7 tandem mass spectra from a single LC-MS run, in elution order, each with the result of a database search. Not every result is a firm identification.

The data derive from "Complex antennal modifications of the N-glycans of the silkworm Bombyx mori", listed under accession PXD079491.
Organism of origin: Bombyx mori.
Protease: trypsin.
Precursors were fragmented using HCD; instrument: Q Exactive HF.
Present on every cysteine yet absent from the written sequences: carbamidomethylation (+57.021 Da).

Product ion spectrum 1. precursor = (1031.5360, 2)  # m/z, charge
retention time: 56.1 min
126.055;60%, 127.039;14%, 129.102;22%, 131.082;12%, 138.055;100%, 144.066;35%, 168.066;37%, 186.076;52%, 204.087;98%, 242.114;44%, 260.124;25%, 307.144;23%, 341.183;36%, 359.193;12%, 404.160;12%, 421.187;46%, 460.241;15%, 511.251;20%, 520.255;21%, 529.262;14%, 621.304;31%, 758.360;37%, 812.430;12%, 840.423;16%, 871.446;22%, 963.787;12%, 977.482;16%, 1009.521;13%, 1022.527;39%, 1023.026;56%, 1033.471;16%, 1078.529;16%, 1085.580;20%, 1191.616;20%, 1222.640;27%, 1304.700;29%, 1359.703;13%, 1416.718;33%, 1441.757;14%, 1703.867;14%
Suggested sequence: EEELKEIIATARDM[+15.9949]ELR 60%
Fragment assignments: {"758.360": "b6", "871.446": "b7", "1022.527": "parent-H2O 2+", "1023.026": "parent-NH3 2+", "1078.529": "y9", "1191.616": "y10", "1304.700": "y11", "1416.718": "y12-NH3"}

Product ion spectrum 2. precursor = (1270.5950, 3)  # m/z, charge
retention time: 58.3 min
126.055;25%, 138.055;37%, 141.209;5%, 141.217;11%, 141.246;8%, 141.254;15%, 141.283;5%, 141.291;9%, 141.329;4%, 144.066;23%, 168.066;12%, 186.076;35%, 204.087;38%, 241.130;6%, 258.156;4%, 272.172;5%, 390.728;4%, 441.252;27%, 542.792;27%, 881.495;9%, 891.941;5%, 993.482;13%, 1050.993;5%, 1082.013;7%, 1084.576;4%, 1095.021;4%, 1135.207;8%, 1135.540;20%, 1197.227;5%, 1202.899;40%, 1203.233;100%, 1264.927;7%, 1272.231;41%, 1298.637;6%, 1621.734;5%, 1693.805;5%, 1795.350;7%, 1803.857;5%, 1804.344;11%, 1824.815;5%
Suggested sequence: not identified

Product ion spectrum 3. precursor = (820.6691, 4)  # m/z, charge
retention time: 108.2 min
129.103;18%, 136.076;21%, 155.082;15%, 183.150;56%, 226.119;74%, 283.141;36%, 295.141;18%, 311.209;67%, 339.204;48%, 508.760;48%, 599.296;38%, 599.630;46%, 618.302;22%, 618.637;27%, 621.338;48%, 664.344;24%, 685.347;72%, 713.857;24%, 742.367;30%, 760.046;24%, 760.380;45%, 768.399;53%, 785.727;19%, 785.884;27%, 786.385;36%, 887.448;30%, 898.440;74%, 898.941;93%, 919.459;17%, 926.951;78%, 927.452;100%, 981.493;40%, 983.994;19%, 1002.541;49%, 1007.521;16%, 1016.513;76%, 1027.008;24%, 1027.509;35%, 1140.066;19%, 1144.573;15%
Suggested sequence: AGPIPGQPGLNPQSLGPQSGPGQGAPPHPGQMPR 90%
Elemental formula: C142H223N45O43S | Calculated monoisotopic mass: 3278.6367 Da | Matched intensity: 80%
Fragment assignments: {"155.082": "internal-GP", "226.119": "b3", "283.141": "internal-PGQ", "311.209": "a4", "339.204": "b4", "508.760": "y9 2+", "599.296": "y18 3+", "599.630": "y18 3+ isotope", "618.302": "y19 3+", "618.637": "y19 3+ isotope", "621.338": "b7", "685.347": "y6", "713.857": "y14 2+", "742.367": "y15 2+", "760.046": "y23 3+", "760.380": "y23 3+ isotope", "785.884": "y16 2+", "786.385": "y16 2+ isotope", "898.440": "y18 2+", "898.941": "y18 2+ isotope", "919.459": "y8", "926.951": "y19 2+", "927.452": "y19 2+ isotope", "1002.541": "b11", "1016.513": "y9", "1027.008": "y21 2+", "1027.509": "y21 2+ isotope", "1144.573": "y11"}

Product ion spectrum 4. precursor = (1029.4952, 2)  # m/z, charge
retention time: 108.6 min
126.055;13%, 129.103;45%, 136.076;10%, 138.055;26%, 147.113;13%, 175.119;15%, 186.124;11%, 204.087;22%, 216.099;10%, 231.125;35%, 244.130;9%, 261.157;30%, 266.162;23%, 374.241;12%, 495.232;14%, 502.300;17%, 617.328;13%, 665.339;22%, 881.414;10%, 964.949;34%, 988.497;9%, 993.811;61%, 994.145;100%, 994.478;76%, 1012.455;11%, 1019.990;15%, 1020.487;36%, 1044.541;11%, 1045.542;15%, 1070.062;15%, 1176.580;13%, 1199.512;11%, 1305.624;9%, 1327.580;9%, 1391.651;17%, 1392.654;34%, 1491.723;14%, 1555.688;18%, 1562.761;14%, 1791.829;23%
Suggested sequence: not identified

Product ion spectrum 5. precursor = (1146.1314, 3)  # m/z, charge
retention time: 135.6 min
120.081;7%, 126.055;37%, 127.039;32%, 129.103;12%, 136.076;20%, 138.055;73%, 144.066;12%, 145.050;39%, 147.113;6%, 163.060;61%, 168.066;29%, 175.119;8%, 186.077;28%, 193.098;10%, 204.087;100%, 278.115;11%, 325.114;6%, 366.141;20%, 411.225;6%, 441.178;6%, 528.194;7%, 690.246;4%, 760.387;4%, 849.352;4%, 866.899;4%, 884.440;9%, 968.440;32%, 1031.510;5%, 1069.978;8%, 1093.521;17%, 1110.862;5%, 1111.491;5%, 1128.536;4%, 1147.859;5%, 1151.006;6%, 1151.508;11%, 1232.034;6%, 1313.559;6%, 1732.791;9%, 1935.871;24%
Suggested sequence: not identified

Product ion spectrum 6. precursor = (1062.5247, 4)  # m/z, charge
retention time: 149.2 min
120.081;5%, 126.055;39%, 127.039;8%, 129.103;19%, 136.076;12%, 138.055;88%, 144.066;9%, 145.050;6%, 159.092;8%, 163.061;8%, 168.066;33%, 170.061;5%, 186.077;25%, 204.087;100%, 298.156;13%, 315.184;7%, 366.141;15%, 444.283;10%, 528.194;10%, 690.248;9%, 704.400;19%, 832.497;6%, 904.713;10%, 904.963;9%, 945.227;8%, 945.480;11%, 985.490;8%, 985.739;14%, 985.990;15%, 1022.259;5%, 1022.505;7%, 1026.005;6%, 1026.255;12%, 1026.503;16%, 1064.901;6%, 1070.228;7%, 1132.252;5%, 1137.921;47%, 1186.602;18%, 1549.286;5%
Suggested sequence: no confident match

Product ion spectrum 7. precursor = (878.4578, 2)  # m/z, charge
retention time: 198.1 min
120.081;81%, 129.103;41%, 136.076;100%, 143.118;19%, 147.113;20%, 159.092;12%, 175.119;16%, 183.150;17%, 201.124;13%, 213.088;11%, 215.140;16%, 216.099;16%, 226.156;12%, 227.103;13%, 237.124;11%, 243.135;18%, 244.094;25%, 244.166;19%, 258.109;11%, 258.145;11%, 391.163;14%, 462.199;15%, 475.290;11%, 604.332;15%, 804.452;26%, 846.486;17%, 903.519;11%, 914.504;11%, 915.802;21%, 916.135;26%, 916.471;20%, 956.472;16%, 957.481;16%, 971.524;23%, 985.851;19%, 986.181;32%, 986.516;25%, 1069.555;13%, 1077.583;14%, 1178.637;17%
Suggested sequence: none found